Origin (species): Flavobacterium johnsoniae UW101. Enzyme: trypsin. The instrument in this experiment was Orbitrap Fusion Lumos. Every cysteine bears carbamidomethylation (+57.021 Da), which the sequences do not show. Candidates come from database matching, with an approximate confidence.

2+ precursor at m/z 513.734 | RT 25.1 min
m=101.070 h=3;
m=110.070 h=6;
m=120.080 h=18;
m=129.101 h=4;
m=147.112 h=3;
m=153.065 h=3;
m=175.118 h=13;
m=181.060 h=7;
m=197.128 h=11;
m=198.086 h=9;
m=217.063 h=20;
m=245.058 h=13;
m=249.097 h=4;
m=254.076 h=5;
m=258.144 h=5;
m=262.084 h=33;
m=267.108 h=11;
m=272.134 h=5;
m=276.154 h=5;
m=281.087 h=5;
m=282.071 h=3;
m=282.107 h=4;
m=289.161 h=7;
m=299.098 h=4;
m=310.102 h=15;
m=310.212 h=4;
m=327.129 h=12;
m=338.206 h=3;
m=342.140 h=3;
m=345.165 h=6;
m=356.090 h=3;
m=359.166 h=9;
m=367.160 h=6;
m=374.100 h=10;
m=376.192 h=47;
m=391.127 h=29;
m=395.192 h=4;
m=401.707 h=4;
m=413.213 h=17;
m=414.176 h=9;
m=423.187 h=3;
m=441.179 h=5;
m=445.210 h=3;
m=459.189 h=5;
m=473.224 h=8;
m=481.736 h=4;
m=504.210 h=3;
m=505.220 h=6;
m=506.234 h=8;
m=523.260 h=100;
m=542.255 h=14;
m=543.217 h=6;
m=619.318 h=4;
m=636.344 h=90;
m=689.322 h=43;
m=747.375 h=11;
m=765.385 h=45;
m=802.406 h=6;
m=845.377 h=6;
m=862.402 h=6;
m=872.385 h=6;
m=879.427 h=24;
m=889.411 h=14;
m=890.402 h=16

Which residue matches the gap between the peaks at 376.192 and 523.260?
Observed 147.068, residue mass 147.068, matched to phenylalanine (F).

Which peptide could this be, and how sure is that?
M[Oxidation]NELFSNR (confidence 99%)

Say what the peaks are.
175.12	y1
289.16	y2
376.19	y3
523.26	y4
636.34	y5
765.39	y6
879.43	y7
262.08	b2
391.13	b3
504.21	b4
272.13	y2-17
359.17	y3-17
506.23	y4-17
619.32	y5-17
747.38	y6-18
862.40	y7-17
198.09	b2-64
245.06	b2-17
327.13	b3-64
374.10	b3-17
481.74	prec-64^2+
505.22	prec-17^2+
120.08	imm. F

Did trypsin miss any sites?
No site was missed.

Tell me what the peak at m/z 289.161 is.
m/z 289.161 is identified as y2, representing the last 2 residues (NR), charge 1+.

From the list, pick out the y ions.
y1, y2, y3, y4, y5, y6 and y7.

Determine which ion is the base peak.
Peak at m/z 523.260, assigned y4: the last 4 residues (FSNR), charge 1+.